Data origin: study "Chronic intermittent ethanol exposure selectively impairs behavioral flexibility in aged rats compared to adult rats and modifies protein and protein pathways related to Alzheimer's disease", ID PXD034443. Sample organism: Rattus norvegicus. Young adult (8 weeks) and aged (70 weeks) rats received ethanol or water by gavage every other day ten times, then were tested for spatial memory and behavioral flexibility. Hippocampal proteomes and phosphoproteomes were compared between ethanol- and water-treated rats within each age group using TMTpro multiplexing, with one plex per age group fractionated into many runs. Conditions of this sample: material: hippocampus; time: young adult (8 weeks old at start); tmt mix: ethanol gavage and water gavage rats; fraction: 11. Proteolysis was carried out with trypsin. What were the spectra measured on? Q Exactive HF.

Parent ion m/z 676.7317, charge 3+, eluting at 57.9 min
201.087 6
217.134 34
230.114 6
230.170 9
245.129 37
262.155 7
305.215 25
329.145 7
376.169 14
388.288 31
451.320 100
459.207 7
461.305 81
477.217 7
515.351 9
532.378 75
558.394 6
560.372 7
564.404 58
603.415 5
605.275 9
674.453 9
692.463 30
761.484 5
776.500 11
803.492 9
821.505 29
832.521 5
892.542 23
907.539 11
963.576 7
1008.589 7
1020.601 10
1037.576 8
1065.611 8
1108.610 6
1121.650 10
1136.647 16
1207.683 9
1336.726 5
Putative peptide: VK[TMTpro]PFMTGAAEQIK[TMTpro] (prob. 99%)
Mods: a TMTpro tag on K2 and a TMTpro tag on K13
Monoisotopic mass: 2027.1735 Da
Precursor mass error: -0.1 ppm
Bonds covered: 10 of 12
Precursor neutral mass: 2027.173 Da
Stretches of unproven order: V1-K2, P3-F4
Labelled peaks:
y1 451.320
b2 532.378
y2 564.404
internal PF 245.129
internal PF-CO 217.134
y3 692.463
y4 821.505
tag ion 305.215
y5 892.542
b8 1136.647
internal PFM 376.169
b4 776.500
b5 907.539
y7 1020.601
y8 1121.650
y3-H2O 674.453
b2-NH3 515.351
y4-H2O 803.492
internal PFMTGA 605.275
b9 1207.683
b7 1065.611
b6 1008.589
internal AEQ 329.145
internal PFMT 477.217
y6 963.576
internal TGA 230.114
internal AE 201.087
b10 1336.726